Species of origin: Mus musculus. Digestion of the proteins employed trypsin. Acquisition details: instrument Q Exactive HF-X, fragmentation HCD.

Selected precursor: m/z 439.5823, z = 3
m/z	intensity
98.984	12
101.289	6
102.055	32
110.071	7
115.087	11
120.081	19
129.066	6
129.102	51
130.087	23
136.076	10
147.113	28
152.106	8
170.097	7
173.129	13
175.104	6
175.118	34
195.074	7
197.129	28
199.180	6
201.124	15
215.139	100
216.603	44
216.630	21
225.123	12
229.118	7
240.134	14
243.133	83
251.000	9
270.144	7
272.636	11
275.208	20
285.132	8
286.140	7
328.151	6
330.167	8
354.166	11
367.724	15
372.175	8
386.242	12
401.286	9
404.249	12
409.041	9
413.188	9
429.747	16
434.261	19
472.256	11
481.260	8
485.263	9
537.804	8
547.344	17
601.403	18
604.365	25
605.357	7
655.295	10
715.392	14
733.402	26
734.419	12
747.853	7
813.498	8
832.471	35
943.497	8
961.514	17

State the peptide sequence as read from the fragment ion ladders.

A precursor at m/z 439.5823 with charge 3+ means a neutral mass of 1315.725 Da.

y series, read from the C-terminus, starting from water plus a proton (19.018):
y1 147.113: +128.095 = K
y2 275.208: +128.095 = K
y3 404.249: +129.041 = E
y5 604.365: +200.116 = possibly L/I + S, or T + V
y6 733.402: +129.037 = E
y7 832.471: +99.069 = V
y8 961.514: +129.043 = E
From the last y ion up to MH+: 355.22 = a gap, not read here

b ladder, starting at 1.007 for a proton, read from the N-terminus:
b2 243.133: +242.126 = possibly E + L/I, or K + N
b4 485.263: +242.130 = possibly E + L/I, or K + N

b 243.133 plus y 961.514 differs from the neutral mass plus two protons by 113.09 = L/I

Combined: [gap 242.126]LEVE[gap 200.116]EKK. These steps give only the mass of each gap. Read L as L or I.

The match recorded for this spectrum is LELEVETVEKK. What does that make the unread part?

LE weighs 242.127, for the gap of 242.126.
TV weighs 200.116, for the gap of 200.116.
The whole peptide comes to 1315.723 Da, against 1315.725 measured.

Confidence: secure
Labelled peaks: 147.113 -> y(1), 275.208 -> y(2), 404.249 -> y(3), 604.365 -> y(5), 733.402 -> y(6), 832.471 -> y(7), 961.514 -> y(8), 481.260 -> y(8) 2+, 537.804 -> y(9) 2+, 243.133 -> b(2), 485.263 -> b(4), 129.102 -> y(1)-H2O, 130.087 -> y(1)-NH3, 386.242 -> y(3)-H2O, 715.392 -> y(6)-H2O, 943.497 -> y(8)-H2O, 472.256 -> y(8)-H2O 2+, 225.123 -> b(2)-H2O, 215.139 -> a(2), 173.129 -> internal TV-CO, 201.124 -> internal TV, 229.118 -> internal EV, 330.167 -> internal VET, 354.166 -> internal ELE-H2O, 372.175 -> internal ELE, 102.055 -> immonium E